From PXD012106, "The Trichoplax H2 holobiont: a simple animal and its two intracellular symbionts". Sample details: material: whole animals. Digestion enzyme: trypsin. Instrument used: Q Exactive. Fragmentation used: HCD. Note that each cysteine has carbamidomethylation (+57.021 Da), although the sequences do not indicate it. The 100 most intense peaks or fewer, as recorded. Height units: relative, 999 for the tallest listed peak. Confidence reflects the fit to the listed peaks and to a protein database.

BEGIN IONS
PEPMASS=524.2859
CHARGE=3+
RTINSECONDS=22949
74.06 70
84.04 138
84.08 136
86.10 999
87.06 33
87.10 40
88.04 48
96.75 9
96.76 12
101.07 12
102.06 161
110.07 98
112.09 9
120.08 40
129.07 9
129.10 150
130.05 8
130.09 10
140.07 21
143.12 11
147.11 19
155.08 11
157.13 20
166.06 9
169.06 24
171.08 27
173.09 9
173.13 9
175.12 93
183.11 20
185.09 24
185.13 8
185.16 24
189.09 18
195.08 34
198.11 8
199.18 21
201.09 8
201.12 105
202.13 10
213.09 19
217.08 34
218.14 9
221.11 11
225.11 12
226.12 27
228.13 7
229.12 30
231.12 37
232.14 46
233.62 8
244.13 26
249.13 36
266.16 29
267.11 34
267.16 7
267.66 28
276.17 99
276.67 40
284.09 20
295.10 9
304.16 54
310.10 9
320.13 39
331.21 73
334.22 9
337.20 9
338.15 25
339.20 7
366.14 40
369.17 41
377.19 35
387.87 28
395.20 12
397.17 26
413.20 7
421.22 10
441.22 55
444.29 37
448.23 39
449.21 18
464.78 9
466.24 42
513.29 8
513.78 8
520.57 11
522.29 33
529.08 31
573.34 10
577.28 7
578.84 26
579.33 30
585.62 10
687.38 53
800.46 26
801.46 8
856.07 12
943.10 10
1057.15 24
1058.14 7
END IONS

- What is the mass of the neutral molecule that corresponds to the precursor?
  The calculation (m/z − 1.00728) × 3 returns 1569.836 Da.

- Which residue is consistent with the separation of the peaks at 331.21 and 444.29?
  The observed gap, 113.08, agrees with the residue mass of leucine or isoleucine (L/I), 113.08.

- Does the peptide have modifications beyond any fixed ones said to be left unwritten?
  Nope.

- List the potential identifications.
  #1 EGDLIDKLNEIGVR: near certain

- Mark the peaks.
    86.10 immonium L/I
  102.06 a1
  84.04 immonium E-H2O
  84.08 immonium K-NH3
  201.12 internal DL-CO
  175.12 y1
  331.21 y3
  687.38 y6
  88.04 immonium D
  87.10 immonium L/I 13C
  444.29 y4
  377.19 b7-H2O++
  87.06 immonium N
  522.29 y9++
  229.12 internal DL
  244.13 internal DK
  397.17 b4-H2O
  578.84 y10++
  800.46 y7
  169.06 b2-H2O
  284.09 b3-H2O
  573.34 y5
  202.13 internal DL-CO 13C
  464.78 y8++
  112.09 immonium R-NH3
  801.46 y7 13C
  513.78 y9-NH3++
  513.29 y9-H2O++
  228.13 internal LN

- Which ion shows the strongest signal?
  m/z 86.10: immonium L/I, the immonium ion of leucine or isoleucine.

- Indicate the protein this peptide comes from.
  Glutaredoxin-related protein 5, mitochondrial (TRIADDRAFT_17368, B3S569, Trichoplax adhaerens), residues 90 to 103.

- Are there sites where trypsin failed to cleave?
  1 in total, after K7.

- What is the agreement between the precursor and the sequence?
  The error is -0.2 ppm, given a calculated m/z of 524.2860.